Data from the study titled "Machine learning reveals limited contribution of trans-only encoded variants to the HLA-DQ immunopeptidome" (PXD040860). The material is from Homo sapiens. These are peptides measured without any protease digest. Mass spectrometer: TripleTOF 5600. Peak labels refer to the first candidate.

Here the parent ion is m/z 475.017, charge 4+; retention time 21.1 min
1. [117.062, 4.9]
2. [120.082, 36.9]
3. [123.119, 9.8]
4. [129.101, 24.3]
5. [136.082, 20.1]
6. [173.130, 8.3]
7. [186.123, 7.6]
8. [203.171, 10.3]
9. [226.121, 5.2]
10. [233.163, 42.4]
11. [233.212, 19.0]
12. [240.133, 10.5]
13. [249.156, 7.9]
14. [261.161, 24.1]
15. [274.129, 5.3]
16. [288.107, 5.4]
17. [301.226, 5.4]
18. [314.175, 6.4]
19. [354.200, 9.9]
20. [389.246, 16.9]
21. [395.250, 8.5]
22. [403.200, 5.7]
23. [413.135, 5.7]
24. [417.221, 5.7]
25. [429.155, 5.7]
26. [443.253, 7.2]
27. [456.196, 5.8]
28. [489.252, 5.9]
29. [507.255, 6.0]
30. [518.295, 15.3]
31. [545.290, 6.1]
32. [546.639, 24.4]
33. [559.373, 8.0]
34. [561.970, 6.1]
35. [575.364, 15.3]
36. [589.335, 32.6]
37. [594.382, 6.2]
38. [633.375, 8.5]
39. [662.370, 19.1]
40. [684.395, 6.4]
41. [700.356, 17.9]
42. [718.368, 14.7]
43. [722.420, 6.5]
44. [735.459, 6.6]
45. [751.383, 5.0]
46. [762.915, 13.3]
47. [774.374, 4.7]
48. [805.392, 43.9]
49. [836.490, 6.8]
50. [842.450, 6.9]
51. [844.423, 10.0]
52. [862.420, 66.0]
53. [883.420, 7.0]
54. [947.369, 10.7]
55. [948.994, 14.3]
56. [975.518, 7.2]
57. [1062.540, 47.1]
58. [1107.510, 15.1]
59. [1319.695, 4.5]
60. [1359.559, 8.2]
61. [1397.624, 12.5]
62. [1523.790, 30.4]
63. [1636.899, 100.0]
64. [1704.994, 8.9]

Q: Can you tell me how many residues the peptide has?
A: Residues: 17.

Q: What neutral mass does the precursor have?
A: Subtract 1.00728 from the m/z and multiply the result by 4: 1896.039 Da.

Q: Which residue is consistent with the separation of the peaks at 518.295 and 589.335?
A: Between the peaks lies a gap of 71.040, matching alanine (A), for which the residue mass is 71.037.

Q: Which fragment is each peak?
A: y3 (389.246) | y4 (518.295) | y5 (589.335) | y6 (718.368) | y6+++ (240.133) | y7 (805.392) | y7++ (403.200) | y8 (862.420) | y9 (975.518) | y10 (1062.540) | y14 (1523.790) | b2 (261.161) | b6 (722.420) | b15 (1636.899) | y1-H2O (129.101) | y6-H2O (700.356) | y8-H2O (844.423) | a2 (233.163) | internal GK (186.123) | Imm-F (120.082)

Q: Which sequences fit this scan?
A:
1. FLLGKYISIGSEAEKNK, 99%

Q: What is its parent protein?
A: Leucyl-cystinyl aminopeptidase (LNPEP, Q9UIQ6), residues 876 to 892.

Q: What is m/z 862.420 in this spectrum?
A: m/z 862.420 is y8: the last 8 residues (GSEAEKNK), charge 1+.

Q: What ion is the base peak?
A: m/z 1636.899 is labelled b15, which refers to the first 15 residues (FLLGKYISIGSEAEK), charge 1+.

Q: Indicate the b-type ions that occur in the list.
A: b2, b6 and b15.